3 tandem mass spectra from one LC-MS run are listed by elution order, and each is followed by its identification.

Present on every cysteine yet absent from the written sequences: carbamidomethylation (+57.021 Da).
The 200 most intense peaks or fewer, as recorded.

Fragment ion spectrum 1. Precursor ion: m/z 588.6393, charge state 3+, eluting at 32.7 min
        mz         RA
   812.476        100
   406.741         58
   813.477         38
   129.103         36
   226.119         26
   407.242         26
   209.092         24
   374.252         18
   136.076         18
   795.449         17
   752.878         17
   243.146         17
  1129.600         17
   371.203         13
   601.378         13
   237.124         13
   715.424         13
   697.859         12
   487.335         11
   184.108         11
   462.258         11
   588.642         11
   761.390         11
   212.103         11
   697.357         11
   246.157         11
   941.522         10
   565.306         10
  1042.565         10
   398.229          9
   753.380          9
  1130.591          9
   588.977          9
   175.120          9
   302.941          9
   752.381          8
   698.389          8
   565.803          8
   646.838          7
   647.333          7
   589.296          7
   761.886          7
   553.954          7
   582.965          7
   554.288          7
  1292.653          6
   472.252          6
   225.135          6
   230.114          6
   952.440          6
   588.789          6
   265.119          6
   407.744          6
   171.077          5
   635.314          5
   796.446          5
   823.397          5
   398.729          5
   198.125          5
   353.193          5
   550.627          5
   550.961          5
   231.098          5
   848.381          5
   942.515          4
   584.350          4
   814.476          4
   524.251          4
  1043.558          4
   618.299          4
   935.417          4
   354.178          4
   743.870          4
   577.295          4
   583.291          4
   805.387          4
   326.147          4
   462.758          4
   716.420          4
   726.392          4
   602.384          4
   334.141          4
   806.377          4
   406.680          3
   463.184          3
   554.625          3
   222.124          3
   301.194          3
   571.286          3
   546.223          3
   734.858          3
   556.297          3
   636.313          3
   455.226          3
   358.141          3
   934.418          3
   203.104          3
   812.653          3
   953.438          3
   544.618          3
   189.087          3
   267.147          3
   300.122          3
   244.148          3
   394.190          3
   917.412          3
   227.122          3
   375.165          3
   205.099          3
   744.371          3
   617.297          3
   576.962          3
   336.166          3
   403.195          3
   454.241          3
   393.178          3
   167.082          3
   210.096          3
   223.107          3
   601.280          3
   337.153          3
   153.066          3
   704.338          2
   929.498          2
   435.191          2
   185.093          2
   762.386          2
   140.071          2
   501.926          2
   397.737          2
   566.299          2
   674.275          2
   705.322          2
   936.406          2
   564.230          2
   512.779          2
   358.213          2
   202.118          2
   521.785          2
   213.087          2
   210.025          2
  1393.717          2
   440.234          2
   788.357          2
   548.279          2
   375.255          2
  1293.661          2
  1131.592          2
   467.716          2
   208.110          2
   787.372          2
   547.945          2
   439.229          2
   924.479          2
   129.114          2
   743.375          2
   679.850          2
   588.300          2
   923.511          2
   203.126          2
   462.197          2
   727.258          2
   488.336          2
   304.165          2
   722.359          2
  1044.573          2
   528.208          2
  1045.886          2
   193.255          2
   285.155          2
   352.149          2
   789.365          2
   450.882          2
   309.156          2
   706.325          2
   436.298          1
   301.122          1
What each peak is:
- y(1), 175.120
- y(2), 246.157
- y(3), 374.252
- y(4), 487.335
- y(5), 601.378
- y(5)++, 301.194
- y(6), 715.424
- y(6)++, 358.213
- y(7), 812.476
- y(7)++, 406.741
- y(8), 941.522
- y(9), 1042.565
- y(9)++, 521.785
- y(10), 1129.600
- y(10)++, 565.306
- y(11), 1292.653
- y(11)++, 646.838
- y(12), 1393.717
- y(12)++, 697.357
- y(13)++, 761.390
- y(14)+++, 550.627
- b(2), 243.146
- b(3), 371.203
- b(4), 472.252
- b(5), 635.314
- b(7), 823.397
- b(8), 952.440
- y(5)-NH3, 584.350
- y(6)-NH3, 698.389
- y(7)-NH3, 795.449
- y(7)-NH3++, 398.229
- y(8)-H2O, 923.511
- y(8)-H2O++, 462.258
- y(9)-H2O++, 512.779
- y(10)-H2O++, 556.297
- y(13)-H2O++, 752.381
- y(13)-NH3++, 752.878
- b(2)-H2O, 225.135
- b(2)-NH3, 226.119
- b(3)-H2O, 353.193
- b(3)-NH3, 354.178
- b(4)-H2O, 454.241
- b(4)-NH3, 455.226
- b(5)-H2O++, 309.156
- b(6)-H2O, 704.338
- b(6)-NH3, 705.322
- b(7)-H2O, 805.387
- b(7)-NH3, 806.377
- b(7)-H2O++, 403.195
- b(8)-NH3, 935.417
- b(8)-H2O++, 467.716
- prec-NH3+++, 582.965
- prec+++, 588.642
- internal ST-H2O, 171.077
- internal PN-CO, 184.108
- internal ST, 189.087
- internal QT-CO, 202.118
- internal TE-CO, 203.104
- internal PN, 212.103
- internal TE-H2O, 213.087
- internal QT, 230.114
- internal TE, 231.098
- internal TY-CO, 237.124
- internal TY, 265.119
- internal PNN, 326.147
- internal TYS-H2O, 334.141
- internal TYS, 352.149
- internal QTY-H2O, 375.165
- internal QTY, 393.178
- internal PNNL, 439.229
- R immonium, 129.114
- Y immonium, 136.076
- b(2)-NH3 isotope, 227.122
- b(2) isotope, 244.148
- y(3) isotope, 375.255
- y(7)-NH3++ isotope, 398.729
- y(7)++ isotope, 407.242
- y(7)++ 2nd isotope, 407.744
- y(8)-H2O++ isotope, 462.758
- y(4) isotope, 488.336
- y(14)+++ isotope, 550.961
- y(10)++ isotope, 565.803
- prec+++ isotope, 588.977
- y(5) isotope, 602.384
- b(5) isotope, 636.313
- y(12)++ isotope, 697.859
- b(6)-NH3 isotope, 706.325
- y(13)-NH3++ isotope, 753.380
- y(13)++ isotope, 761.886
- y(13)++ 2nd isotope, 762.386
- y(7)-NH3 isotope, 796.446
- y(7) isotope, 813.477
- y(7) 2nd isotope, 814.476
- b(8) isotope, 953.438
- y(11) isotope, 1293.661
Candidates:
#1 NKQTYSTEPNNLKAR | 99%
Taxon: Homo sapiens

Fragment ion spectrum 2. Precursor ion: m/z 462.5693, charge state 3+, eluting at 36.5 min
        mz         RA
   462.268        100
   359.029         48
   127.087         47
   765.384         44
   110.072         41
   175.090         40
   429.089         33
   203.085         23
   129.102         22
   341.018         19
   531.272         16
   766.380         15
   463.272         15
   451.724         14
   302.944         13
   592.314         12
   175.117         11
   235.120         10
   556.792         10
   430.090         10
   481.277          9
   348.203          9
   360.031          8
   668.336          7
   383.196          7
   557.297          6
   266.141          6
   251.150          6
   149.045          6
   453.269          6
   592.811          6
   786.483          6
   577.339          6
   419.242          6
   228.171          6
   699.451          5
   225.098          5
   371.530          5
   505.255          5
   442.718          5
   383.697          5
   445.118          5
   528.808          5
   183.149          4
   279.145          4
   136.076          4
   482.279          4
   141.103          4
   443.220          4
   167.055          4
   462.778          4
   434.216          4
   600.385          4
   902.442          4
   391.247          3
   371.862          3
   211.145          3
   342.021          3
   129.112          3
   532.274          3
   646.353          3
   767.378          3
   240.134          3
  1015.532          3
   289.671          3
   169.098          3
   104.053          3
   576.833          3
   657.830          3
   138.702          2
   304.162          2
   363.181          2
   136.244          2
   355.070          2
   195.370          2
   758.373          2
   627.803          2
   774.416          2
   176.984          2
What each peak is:
- y(1), 175.117
- y(3), 363.181
- y(4), 434.216
- y(5), 531.272
- y(5)++, 266.141
- y(6), 668.336
- y(7), 765.384
- y(7)++, 383.196
- y(8), 902.442
- y(8)++, 451.724
- y(9), 1015.532
- y(10)++, 556.792
- y(10)+++, 371.530
- y(11)++, 592.314
- y(12)++, 657.830
- b(2), 203.085
- a(2), 175.090
- internal AP-CO, 141.103
- internal AP, 169.098
- internal PL-CO, 183.149
- internal PL, 211.145
- internal HP, 235.120
- internal LH, 251.150
- internal PLH, 348.203
- internal APLH, 419.242
- M immonium, 104.053
- H immonium, 110.072
- R immonium, 129.112
- y(10)+++ isotope, 371.862
- y(7)++ isotope, 383.697
- y(5) isotope, 532.274
- y(10)++ isotope, 557.297
- y(11)++ isotope, 592.811
Candidates:
#1 AMAPLHPHPAGMR | 99%
Taxon: Homo sapiens

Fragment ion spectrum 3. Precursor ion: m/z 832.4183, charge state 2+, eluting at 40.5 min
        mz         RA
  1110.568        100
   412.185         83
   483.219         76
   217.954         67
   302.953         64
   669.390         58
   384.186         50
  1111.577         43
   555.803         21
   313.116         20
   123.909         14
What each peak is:
- y(6), 669.390
- y(11), 1110.568
- y(11)++, 555.803
- b(3), 313.116
- b(4), 412.185
- b(5), 483.219
- a(4), 384.186
- y(11) isotope, 1111.577
Candidates:
#1 [Gln->pyro-Glu]-QSNVAAPGDATPPAEKK | 90%
Taxon: Homo sapiens

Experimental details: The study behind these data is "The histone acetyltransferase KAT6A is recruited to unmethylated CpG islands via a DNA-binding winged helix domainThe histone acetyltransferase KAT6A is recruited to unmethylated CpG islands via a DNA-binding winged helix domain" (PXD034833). The sample under study is from Homo sapiens. Recorded for this sample: strain: HEK293; material: cells; extract: FLAG immunoprecipitation. Digestion of the proteins employed trypsin. The spectra come from Q Exactive HF, and fragmentation was by HCD.